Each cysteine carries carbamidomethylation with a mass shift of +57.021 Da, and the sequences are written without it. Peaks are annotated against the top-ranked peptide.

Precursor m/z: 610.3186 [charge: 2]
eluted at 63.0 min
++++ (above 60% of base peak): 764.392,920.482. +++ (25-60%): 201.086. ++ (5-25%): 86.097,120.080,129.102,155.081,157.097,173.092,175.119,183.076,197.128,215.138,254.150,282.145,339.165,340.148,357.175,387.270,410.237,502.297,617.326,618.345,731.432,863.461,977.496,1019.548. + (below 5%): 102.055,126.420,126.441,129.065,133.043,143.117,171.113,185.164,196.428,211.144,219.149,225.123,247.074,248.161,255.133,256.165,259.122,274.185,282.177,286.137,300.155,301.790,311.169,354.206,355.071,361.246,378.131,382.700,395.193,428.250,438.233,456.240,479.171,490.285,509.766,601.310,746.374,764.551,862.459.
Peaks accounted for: 86.10 (immonium L/I), 102.06 (a1), 120.08 (immonium F), 129.10 (internal VG-CO), 143.12 (internal AV-CO), 157.10 (internal VG), 171.11 (internal AV), 173.09 (a2), 175.12 (y1), 183.08 (b2-H2O), 201.09 (b2), 256.17 (internal VGV), 274.19 (y2), 282.15 (b3-H2O), 300.16 (b3), 339.17 (b4-H2O), 357.18 (b4), 378.13 (internal FDD), 382.70 (y6²⁺), 387.27 (y3), 428.25 (a5), 438.23 (b5-H2O), 456.24 (b5), 502.30 (y4), 601.31 (parent-H2O²⁺), 617.33 (y5), 746.37 (y6-H2O), 764.39 (y6), 863.46 (y7), 920.48 (y8), 1019.55 (y9)
Sequence: EAVGVFDDLVR (99%)
Mods: none | Mass error: -1.5 ppm | Backbone bonds with an ion: 9 of 10 | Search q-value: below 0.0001 | Precursor neutral mass: 1218.623 Da

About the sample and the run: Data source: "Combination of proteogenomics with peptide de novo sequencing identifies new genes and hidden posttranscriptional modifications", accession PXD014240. Sample species: Sordaria macrospora. Recorded for this sample: strain: R19027 (wild type); genotype: wild type; genome: PRJNA391581; material: mycelium; time: 7 days; medium: BMM liquid medium; method: trypsin digestion, pH 8. Enzyme: trypsin.